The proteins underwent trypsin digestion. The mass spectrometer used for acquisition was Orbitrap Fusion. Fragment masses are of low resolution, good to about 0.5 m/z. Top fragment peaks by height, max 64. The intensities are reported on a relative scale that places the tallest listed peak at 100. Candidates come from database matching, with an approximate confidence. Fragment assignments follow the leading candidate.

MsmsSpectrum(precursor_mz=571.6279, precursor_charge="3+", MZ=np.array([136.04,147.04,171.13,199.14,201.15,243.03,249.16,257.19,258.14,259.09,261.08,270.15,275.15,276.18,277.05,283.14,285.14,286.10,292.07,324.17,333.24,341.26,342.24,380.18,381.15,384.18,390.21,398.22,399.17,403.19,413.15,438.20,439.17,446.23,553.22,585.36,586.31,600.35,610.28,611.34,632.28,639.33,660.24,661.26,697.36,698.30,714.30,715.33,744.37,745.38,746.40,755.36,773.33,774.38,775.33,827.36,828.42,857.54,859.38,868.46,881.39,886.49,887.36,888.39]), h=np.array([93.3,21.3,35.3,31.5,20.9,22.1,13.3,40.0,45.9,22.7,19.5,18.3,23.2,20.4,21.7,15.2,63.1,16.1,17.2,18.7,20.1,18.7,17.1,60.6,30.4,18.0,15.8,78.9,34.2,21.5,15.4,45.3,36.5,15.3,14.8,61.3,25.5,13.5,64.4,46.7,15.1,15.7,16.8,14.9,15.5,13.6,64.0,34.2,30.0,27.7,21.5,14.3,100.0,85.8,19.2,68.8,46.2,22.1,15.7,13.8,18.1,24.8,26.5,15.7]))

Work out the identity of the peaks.
- y1, 147.04
- y2, 275.15
- y3, 438.20
- y4, 585.36
- y5, 714.30
- y6, 827.36
- b2, 285.14
- b3, 398.22
- b5, 610.28
- b6, 773.33
- b7, 886.49
- b3-H2O, 380.18
- b6-H2O, 755.36
- b7-H2O, 868.46
- a2 or y2-H2O, 257.19
- imm Y, 136.04
- y4 isotope, 586.31
- y5 isotope, 715.33
- y6 isotope, 828.42

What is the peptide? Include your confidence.
HFIPDYLLEFYQK
Confidence: near certain

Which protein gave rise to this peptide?
CO2 hydration protein (Tery_0347, Q119K6), residues 296 to 308.